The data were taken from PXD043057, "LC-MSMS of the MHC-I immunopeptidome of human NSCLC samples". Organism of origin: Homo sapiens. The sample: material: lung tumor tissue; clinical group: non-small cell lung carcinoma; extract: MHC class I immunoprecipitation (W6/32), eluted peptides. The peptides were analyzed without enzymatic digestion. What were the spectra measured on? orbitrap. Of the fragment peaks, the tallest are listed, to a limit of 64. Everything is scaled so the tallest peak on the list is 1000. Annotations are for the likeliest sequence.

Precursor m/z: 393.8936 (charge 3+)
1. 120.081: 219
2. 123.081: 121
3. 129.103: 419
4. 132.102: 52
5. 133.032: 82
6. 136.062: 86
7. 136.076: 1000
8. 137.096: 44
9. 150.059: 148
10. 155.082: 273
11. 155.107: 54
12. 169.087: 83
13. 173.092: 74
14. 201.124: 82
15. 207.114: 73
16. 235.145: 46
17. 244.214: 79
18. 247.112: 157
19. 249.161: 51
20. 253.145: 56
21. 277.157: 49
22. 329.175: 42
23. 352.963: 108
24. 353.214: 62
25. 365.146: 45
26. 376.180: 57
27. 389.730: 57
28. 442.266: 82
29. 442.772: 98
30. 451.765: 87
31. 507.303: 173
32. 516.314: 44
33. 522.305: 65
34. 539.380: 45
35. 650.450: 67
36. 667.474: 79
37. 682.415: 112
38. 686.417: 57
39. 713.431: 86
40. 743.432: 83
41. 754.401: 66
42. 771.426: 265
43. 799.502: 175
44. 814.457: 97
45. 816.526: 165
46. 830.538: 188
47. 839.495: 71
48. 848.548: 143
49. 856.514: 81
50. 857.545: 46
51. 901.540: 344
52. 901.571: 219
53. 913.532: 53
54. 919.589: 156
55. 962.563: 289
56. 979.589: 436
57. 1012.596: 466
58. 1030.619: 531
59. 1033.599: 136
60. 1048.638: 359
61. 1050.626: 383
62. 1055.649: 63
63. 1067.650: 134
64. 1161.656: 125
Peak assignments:
150.059	y_1 +M
816.526	y_6
979.589	y_7 +Y
1050.626	y_8 +A
451.765	b_7++
1030.619	b_8 +K
686.417	y_5-NH3
799.502	y_6-NH3
962.563	y_7-NH3
1033.599	y_8-NH3
771.426	b_6-H2O
507.303	b_8-NH3++
173.092	a_2
249.161	internal YL-CO
277.157	internal YL
539.380	internal LRRI
136.076	imm Y
Proposed peptide: EAYLRRIKM, 0.99
Mods: none
Formula: C52H90N16O13S
Calculated mass: 1178.6594 Da
Error: -0.4 ppm
Explained intensity: 42%
Bonds covered: 5 of 8
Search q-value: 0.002
Neutral mass: 1178.659 Da
Stretches of unproven order: L4-I7